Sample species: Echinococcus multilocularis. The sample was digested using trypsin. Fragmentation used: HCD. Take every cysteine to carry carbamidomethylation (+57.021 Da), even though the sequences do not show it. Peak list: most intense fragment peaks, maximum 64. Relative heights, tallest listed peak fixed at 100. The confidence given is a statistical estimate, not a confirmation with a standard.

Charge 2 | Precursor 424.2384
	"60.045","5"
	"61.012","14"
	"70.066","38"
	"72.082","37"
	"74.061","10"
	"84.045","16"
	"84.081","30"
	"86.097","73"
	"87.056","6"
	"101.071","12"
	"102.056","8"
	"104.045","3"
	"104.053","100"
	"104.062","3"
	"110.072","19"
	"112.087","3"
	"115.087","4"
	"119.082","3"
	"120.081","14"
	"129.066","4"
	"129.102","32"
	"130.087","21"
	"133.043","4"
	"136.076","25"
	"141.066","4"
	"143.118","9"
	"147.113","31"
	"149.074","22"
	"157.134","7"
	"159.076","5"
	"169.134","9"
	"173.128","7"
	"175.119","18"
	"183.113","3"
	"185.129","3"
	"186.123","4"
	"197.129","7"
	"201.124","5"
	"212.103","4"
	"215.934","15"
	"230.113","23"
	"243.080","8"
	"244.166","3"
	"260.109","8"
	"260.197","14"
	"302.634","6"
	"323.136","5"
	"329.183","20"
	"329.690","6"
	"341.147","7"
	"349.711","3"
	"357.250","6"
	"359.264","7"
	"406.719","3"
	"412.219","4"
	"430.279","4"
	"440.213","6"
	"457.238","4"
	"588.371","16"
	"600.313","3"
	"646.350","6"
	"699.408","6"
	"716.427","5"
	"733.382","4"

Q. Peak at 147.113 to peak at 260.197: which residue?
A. The spacing comes out at 113.084. That corresponds to leucine or isoleucine (L/I), residue mass 113.084.

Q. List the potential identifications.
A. MQTQVIK [99%]

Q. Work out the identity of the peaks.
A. 72.082 imm V, 74.061 imm T, 84.045 imm Q-NH3, 84.081 imm K-NH3, 86.097 imm L/I, 101.071 imm Q, 104.053 imm M, 129.102 y1-H2O, 130.087 y1-NH3, 147.113 y1, 212.103 int(QT-H2O), 230.113 int(QT), 243.080 b2-NH3, 244.166 y4^2+, 260.109 b2, 260.197 y2, 329.183 int(TQV), 349.711 y6-H2O^2+, 359.264 y3, 457.238 int(QTQV), 588.371 y5, 699.408 y6-NH3, 716.427 y6